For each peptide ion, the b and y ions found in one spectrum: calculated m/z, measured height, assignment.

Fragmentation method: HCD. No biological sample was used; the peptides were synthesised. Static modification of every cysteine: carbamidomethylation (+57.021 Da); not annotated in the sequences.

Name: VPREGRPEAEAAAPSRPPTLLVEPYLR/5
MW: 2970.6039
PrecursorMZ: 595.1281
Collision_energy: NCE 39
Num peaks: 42
175.12 30 y1
197.13 2 b2
270.15 1 b5++
274.66 16 y4++
288.20 11 y2
348.20 7 b6++
353.23 2 b3
374.53 1 b10+++
388.72 1 y6++
396.73 1 b7++
451.27 16 y3
461.25 10 b8++
482.27 2 b4
496.77 5 b9++
548.32 100 y4
558.96 5 b16+++
561.29 38 b10++
596.81 35 b11++
623.66 1 b18+++
632.33 40 b12++
649.38 3 y11++
657.34 19 b19+++
667.84 15 b13++
677.36 22 y5
695.04 36 b20+++
727.40 2 y20+++
732.73 24 b21+++
759.89 1 b15++
765.76 5 b22+++
770.95 2 y13++
776.43 16 y6
792.45 1 b7
808.77 2 b23+++
819.47 27 y14++
837.94 1 b16++
854.99 2 y15++
889.51 3 y7
890.51 2 y16++
1002.60 1 y8
1042.06 1 b20++
1200.70 1 y10
1297.75 5 y11

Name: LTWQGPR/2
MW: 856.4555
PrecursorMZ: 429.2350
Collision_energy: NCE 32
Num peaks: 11
175.12 7 y1
215.14 15 b2
272.17 5 y2
322.17 4 y5++
329.19 43 y3
372.69 1 y6++
401.22 1 b3
457.25 47 y4
586.30 2 b5
643.33 100 y5
744.38 51 y6

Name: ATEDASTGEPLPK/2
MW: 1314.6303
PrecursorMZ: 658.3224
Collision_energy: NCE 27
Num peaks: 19
147.11 7 y1
173.09 37 b2
244.17 67 y2
302.13 7 b3
417.16 28 b4
454.30 47 y4
488.20 19 b5
572.28 11 y11++
575.23 6 b6
583.34 6 y5
622.80 7 y12++
640.37 44 y6
741.41 51 y7
828.45 100 y8
862.34 9 b9
899.48 41 y9
1014.51 61 y10
1072.48 10 b11
1143.55 39 y11

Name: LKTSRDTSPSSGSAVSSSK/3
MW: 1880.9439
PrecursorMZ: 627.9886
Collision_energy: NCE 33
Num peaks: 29
147.11 4 y1
161.09 1 y3++
234.14 3 y2
242.19 11 b2
321.18 6 y3
401.72 3 b7++
408.21 15 y4
445.24 7 b8++
493.77 4 b9++
497.25 28 y11++
507.28 8 y5
537.28 7 b10++
578.31 9 y6
580.80 4 b11++
609.31 4 b12++
652.83 3 b13++
665.35 9 y7
688.34 3 b14++
722.37 14 y8
726.85 2 y15++
770.37 10 y16++
802.44 3 b7
809.40 23 y9
820.89 100 y17++
884.94 10 y18++
889.47 19 b8
896.43 21 y10
993.48 12 y11
1080.52 2 y12

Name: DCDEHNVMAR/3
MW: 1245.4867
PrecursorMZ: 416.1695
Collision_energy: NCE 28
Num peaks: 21
175.12 15 y1
189.10 1 y3++
238.64 2 y4++
246.16 35 y2
276.06 16 b2
329.10 2 b5++
364.19 60 y6++
377.20 68 y3
386.12 3 b6++
391.09 3 b3
428.71 22 y7++
476.26 26 y4
486.22 100 y8++
520.13 1 b4
566.24 26 y9++
590.31 49 y5
657.19 4 b5
727.37 11 y6
771.24 5 b6
856.41 2 y7
870.30 2 b7

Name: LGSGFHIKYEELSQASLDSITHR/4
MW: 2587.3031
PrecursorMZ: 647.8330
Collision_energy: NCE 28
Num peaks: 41
171.11 33 b2
175.12 20 y1
207.12 6 y3++
258.14 7 b3
307.17 27 y5++
312.18 14 y2
364.69 22 y6++
413.23 56 y3
421.23 20 y7++
464.75 21 y8++
500.26 19 y9++
502.27 8 b9++
526.31 21 y4
554.28 9 b15+++
564.29 10 y10++
566.79 7 b10++
599.29 13 b6
607.81 30 y11++
613.34 50 y5
626.32 18 y16+++
631.31 21 b11++
664.35 24 y12++
687.86 13 b12++
709.70 11 y18+++
712.38 16 b7
728.37 96 y6
728.87 20 y13++
731.37 23 b13++
758.72 12 y19+++
777.73 14 y20+++
793.39 16 y14++
795.40 27 b14++
806.74 45 y21+++
825.75 100 y22+++
830.92 29 b15++
840.47 8 b8
841.45 36 y7
874.44 28 b16++
874.93 35 y15++
928.48 25 y8
999.52 20 y9